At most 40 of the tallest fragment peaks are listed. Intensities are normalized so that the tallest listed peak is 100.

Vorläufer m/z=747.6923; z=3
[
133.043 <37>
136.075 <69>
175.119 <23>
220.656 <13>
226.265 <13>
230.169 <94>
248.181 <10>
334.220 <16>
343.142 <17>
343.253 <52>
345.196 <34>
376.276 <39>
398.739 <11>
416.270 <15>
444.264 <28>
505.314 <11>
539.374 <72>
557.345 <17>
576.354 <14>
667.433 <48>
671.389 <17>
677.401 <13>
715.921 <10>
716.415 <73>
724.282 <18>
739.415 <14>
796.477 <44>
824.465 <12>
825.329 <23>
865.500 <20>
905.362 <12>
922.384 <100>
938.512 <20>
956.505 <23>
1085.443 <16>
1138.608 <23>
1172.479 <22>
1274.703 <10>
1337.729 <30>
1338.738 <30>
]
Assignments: 133.043 is immonium C(cam), 136.075 is immonium Y, 175.119 is y1, 230.169 is intact tag, 343.253 is b1, 539.374 is b3, 667.433 is b4, 724.282 is y5, 796.477 is b5, 825.329 is y6, 905.362 is y7-NH3, 922.384 is y7, 956.505 is b6, 1085.443 is y8, 1138.608 is b8-H2O, 1172.479 is y9
What it could be:
1. [+229.1629]-LPVQEC[+57.0215]LSYPTC[+57.0215]TQC[+57.0215]R: 0.99
Formula: C91[13C]4H154N25[15N]O30S3
Precursor mass error: -1.8 ppm
Matched intensity: 58%
Bond coverage: 11 of 15
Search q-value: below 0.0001
Precursor neutral mass: 2240.055 Da
Order not shown by the fragments: P2-V3, C12-C15

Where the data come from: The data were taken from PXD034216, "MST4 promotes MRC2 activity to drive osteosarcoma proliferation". Species: Homo sapiens. The study examines how the kinase MST4 drives osteosarcoma cell proliferation. SaOS-2 osteosarcoma cells overexpressing MST4 were compared with empty-vector control cells (three dish replicates each) by TMT-labelled quantitative proteomics, with follow-up PRM validation and siRNA knockdown of candidate proteins. Experimental condition: strain: SaOS-2; material: osteosarcoma cells; tmt mix: MST4 overexpression and empty vector control, three replicates each. Peptides were generated by digestion with trypsin. Acquisition: HCD on Orbitrap Fusion.